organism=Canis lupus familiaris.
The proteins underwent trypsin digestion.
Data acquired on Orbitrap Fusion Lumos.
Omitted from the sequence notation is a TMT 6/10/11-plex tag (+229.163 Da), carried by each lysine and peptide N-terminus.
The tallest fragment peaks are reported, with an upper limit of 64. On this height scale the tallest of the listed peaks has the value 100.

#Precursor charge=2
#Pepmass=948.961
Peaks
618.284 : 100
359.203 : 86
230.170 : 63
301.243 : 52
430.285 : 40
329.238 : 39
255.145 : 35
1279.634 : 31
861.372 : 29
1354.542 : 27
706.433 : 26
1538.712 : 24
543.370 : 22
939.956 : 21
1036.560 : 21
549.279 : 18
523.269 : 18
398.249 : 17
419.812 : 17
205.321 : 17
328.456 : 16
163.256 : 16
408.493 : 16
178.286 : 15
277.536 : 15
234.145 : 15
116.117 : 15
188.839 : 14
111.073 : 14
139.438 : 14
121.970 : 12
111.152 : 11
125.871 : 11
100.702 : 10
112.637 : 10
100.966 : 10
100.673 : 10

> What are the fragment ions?
359.203 [y3 +SPR], 618.284 [y6 +GSD], 861.372 [y8 +QD], 1354.542 [y12], 329.238 [b1 +V], 430.285 [b2 +T], 543.370 [b3 +L], 706.433 [b4 +Y], 1279.634 [b9], 1538.712 [b12 +GSD], 255.145 [y2-NH3], 301.243 [a1], 939.956 [precursor-H2O²⁺], 230.170 [intact tag]

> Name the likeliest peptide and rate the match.
VTLYNTDQDGSDSPR (0.99)

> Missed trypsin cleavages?
Zero missed sites.

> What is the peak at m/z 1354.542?
Identity of m/z 1354.542: y12 - the last 12 residues (YNTDQDGSDSPR), charge 1+.

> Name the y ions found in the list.
y3, y6, y8 and y12.